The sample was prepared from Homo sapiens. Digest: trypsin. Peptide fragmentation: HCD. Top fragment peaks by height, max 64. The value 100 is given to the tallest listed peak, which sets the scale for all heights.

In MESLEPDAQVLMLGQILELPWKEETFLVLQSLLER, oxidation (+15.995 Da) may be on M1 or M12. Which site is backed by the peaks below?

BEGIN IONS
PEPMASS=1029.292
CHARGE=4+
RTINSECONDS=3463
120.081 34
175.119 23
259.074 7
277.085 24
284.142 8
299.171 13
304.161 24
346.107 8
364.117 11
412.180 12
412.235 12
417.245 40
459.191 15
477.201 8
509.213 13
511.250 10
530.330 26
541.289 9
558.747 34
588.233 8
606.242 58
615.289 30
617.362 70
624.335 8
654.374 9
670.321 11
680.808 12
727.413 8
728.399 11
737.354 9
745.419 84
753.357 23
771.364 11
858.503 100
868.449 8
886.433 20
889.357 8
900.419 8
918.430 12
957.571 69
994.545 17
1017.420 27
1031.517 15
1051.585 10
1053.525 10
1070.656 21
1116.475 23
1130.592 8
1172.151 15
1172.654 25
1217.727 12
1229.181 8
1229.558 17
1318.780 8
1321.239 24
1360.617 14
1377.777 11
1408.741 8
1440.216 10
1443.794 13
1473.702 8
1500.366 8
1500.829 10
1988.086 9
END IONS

The modification resides on M1; written in full, M(ox)ESLEPDAQVLMLGQILELPWKEETFLVLQSLLER. Compatible with b2 at 277.085, b5 at 606.242 and b9 at 1017.420: M1. Not compatible: M12.

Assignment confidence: 99%
Fragment annotation: y1 175.119, y2 304.161, y3 417.245, y4 530.330, y5 617.362, y6 745.419, y7 858.503, y8 957.571, y9 1070.656, y10 1217.727, y11 1318.780, y16 1988.086, y16^2 994.545, y19^2 1172.151, y22^2 1321.239, y23^2 1377.777, b2 277.085, b3 364.117, b4 477.201, b5 606.242, b8 889.357, b9 1017.420, b12 1360.617, b13 1473.702, y6-H2O 727.413, y6-NH3 728.399, b2-H2O 259.074, b3-H2O 346.107, b4-H2O 459.191, b5-H2O 588.233, b25-H2O^2 1440.216, int(AQV) 299.171, int(PDAQ) 412.180, int(PWK) 412.235, int(PDAQV) 511.250, int(PDAQVL) 624.335, int(PWKEE) 670.321, int(PWKEET) 771.364, immonium F 120.081, y19^2 M+1 1172.654